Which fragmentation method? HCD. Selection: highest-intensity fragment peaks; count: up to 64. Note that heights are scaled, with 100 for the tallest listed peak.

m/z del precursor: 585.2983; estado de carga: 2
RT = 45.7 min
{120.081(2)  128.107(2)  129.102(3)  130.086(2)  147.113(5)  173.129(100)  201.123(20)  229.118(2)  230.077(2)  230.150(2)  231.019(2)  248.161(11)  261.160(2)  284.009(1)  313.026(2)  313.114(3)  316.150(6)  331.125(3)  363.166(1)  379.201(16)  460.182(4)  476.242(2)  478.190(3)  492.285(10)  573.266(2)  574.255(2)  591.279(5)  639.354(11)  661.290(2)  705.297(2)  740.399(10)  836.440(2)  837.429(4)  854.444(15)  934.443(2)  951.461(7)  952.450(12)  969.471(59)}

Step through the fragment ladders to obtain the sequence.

The precursor, m/z 585.2983 with charge state 2+, has neutral mass 1168.582 Da.

The y series is read from the C-terminus and starts from water plus a proton (19.018):
y1 147.113: +128.095 = K
y2 248.161: +101.048 = T
y3 379.201: +131.040 = M
y4 492.285: +113.084 = L/I
y5 639.354: +147.069 = F
y6 740.399: +101.045 = T
y7 854.444: +114.045 = N
y8 969.471: +115.027 = D
What is left from the last y ion to MH+: 200.12 = perhaps L/I + S, or T + V (order unknown)

The b ions, taken from the N-terminus, build up from a proton (1.007):
b2 201.123: +200.116 = perhaps L/I + S, or T + V (order unknown)
b3 316.150: +115.027 = D

Together the steps give [200.116 Da]DNTFLMTK, with each open stretch written as its mass. Read L as L or I.

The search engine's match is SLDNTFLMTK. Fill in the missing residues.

SL accounts for the 200.116 gap (calc. 200.116).
The peptide's calculated mass is 1168.580 Da.

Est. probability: 0.99
Fragment assignments:
147.113 → y1+
248.161 → y2+
379.201 → y3+
492.285 → y4+
639.354 → y5+
740.399 → y6+
854.444 → y7+
969.471 → y8+
201.123 → b2+
316.150 → b3+
129.102 → y1-H2O+
130.086 → y1-NH3+
230.150 → y2-H2O+
836.440 → y7-H2O+
951.461 → y8-H2O+
952.450 → y8-NH3+
173.129 → a2+
229.118 → internal LD
230.077 → internal DN
261.160 → internal FL
313.114 → internal DNT-H2O
331.125 → internal DNT
363.166 → internal NTF
478.190 → internal DNTF
120.081 → Imm-F